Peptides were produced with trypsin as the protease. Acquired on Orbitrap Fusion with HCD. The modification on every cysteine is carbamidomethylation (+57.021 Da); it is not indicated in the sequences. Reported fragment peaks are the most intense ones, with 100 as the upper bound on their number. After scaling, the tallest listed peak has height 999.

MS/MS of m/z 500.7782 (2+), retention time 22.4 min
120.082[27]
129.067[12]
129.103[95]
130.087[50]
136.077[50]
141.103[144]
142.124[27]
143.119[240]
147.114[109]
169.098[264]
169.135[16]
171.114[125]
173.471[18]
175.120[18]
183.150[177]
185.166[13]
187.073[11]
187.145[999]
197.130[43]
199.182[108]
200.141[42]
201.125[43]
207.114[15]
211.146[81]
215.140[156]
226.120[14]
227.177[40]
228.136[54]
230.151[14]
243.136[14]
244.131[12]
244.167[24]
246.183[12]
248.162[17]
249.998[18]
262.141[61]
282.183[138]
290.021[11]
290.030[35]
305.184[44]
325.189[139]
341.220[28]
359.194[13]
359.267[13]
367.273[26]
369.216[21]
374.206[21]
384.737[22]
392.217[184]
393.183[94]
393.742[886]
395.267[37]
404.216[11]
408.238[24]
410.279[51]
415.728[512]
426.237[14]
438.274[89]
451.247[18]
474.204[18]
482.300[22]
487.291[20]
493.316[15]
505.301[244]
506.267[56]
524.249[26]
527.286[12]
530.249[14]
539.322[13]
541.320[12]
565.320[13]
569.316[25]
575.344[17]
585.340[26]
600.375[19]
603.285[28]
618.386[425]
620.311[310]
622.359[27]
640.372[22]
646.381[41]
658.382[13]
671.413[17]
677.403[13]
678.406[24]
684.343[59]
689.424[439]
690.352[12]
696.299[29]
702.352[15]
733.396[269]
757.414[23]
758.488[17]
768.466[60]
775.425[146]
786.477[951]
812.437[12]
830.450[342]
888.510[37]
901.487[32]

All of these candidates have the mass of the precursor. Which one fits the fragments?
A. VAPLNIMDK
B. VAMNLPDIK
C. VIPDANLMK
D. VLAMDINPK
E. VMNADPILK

Option: A; peptide: VAPLNIMDK.

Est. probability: 0.99
Assigned peaks: 129.10 is y1-H2O, 130.09 is y1-NH3, 143.12 is a2, 147.11 is y1, 171.11 is b2, 244.13 is y2-H2O, 262.14 is y2, 282.18 is APL internal, 325.19 is PLN internal, 341.22 is LNI internal, 393.18 is y3, 415.73 is y7^2, 438.27 is PLNI internal, 451.25 is y8^2, 474.20 is NIMD internal, 506.27 is y4, 569.32 is PLNIM internal, 603.29 is y5-NH3, 620.31 is y5, 684.34 is PLNIMD internal, 733.40 is y6, 812.44 is y7-H2O, 830.45 is y7, 901.49 is y8
Probable co-eluting peptide: TIPAILSGTK [z=2] - 215.14 is b2, 248.16 is y2, 305.18 is y3, 392.22 is y4, 505.30 is y5, 618.39 is y6, 689.42 is y7, 786.48 is y8